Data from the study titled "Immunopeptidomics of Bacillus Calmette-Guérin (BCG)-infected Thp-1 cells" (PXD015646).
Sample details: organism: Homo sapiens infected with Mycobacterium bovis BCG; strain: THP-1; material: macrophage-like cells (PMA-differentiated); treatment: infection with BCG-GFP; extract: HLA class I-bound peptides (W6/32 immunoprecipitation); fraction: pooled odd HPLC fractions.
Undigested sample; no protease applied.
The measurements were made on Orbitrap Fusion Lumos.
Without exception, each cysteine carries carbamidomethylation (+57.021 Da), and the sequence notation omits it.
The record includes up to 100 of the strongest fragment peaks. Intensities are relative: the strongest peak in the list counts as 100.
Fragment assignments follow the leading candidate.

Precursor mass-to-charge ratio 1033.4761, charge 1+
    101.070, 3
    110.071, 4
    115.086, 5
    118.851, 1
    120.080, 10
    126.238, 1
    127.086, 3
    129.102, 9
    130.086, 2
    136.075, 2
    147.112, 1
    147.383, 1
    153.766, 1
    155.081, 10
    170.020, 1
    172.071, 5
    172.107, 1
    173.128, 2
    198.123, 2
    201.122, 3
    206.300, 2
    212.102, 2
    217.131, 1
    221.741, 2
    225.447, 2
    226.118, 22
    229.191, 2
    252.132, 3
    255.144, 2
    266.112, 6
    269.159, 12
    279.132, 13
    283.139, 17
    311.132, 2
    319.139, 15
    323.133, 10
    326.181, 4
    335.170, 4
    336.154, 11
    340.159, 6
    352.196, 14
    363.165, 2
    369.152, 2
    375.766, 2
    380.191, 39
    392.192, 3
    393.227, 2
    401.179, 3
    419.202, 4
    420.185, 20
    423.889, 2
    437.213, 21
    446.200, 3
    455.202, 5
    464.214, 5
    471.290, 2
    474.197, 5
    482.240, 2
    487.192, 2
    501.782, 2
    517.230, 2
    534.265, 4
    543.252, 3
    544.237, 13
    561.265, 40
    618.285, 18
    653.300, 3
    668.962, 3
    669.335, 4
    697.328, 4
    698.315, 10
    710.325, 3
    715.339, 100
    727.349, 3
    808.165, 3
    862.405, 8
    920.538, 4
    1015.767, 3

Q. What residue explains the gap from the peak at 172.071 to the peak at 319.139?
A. A residue mass of 147.068, that of phenylalanine (F), matches the observed gap of 147.068.

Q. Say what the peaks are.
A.
ion	m/z
y7+	715.339
y5+	561.265
internal-PGPQ	380.191
internal-PQ	226.118
internal-PGPQG	437.213
y6+	618.285
internal-GPQ	283.139
b3+	319.139
y2+	279.132
y5-NH3+	544.237
y3+	336.154
internal-PG	155.081
immonium F	120.080
b7+	698.315
y8+	862.405
internal-GPQG	340.159
b5-H2O+	455.202
b2+	172.071
y4+	464.214
internal-PGPQGP	534.265
internal-PG-CO	127.086
y4-H2O+	446.200
immonium Q	101.070
internal-PGP	252.132
internal-PQ-CO	198.123
immonium Y	136.075

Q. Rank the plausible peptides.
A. NGFPGPQGPY (prob. 0.99)

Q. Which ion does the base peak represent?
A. It is y7+ at m/z 715.339: the last 7 residues (PGPQGPY), charge 1+.

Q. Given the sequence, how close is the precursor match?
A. Since the calculated m/z is 1033.4738, the error works out to +2.3 ppm.

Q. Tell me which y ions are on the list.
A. y2, y3, y4, y5, y6, y7 and y8.

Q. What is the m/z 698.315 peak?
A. The identity of the m/z 698.315 peak is b7+: the first 7 residues (NGFPGPQ), charge 1+.